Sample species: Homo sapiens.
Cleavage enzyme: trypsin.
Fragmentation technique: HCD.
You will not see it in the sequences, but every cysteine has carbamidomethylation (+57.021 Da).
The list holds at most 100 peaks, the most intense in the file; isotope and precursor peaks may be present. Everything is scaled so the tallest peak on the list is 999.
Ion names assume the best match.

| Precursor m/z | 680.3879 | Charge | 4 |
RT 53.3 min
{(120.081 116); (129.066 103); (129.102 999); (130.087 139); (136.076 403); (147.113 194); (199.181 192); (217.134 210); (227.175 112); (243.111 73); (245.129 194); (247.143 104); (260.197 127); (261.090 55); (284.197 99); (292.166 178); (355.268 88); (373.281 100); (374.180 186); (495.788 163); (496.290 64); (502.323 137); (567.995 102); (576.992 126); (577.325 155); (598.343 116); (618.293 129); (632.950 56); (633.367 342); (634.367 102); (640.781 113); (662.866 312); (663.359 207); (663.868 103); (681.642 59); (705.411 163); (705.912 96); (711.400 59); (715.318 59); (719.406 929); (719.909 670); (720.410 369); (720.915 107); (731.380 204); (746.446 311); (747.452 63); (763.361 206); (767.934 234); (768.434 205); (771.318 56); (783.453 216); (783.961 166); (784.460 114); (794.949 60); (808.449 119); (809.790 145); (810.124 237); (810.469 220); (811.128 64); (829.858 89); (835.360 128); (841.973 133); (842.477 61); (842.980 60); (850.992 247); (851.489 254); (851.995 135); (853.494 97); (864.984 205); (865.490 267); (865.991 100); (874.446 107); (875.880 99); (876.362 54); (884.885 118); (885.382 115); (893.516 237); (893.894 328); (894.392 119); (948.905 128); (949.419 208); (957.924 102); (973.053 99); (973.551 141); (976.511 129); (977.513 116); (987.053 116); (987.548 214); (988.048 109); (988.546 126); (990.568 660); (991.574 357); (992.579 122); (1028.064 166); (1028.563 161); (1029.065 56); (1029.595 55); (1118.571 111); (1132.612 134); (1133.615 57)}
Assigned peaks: y1 147.113, y2 260.197, y3 373.281, y4 502.323, y5 633.367, y6 746.446, y7 893.516, y8 990.568, y8++ 495.788, y19+++ 809.790, b2 292.166, b12++ 808.449, b13++ 864.984, b13+++ 576.992, b15++ 987.053, y1-H2O 129.102, y1-NH3 130.087, y3-H2O 355.268, y8-NH3 973.551, internal PFIME 618.293, internal PFIMEL 731.380, imm. F 120.081, imm. Y 136.076, y8++ 13C 496.290, b13+++ 13C 577.325, y5 13C 634.367, y6 13C 747.452, y19+++ 13C 810.124, b13++ 13C 865.490, b13++ 13C2 865.991, b15++ 13C 987.548, b15++ 13C2 988.048, b15++ 13C3 988.546, y8 13C 991.574, y8 13C2 992.579
Peptide matches:
1. YKIENIRRKHNYLPFIMELLK - 99%
Mods: none
Monoisotopic mass: 2717.5203 Da
Error: +0.8 ppm
Matched intensity: 42%
Backbone bonds with an ion: 10 of 20
Protein: Ubiquitin carboxyl-terminal hydrolase isozyme L5 (UCHL5, Q9Y5K5)
Location: 281-301
Observed mass: 2717.522 Da
Order taken from the database: Y1-K2, I3-Y12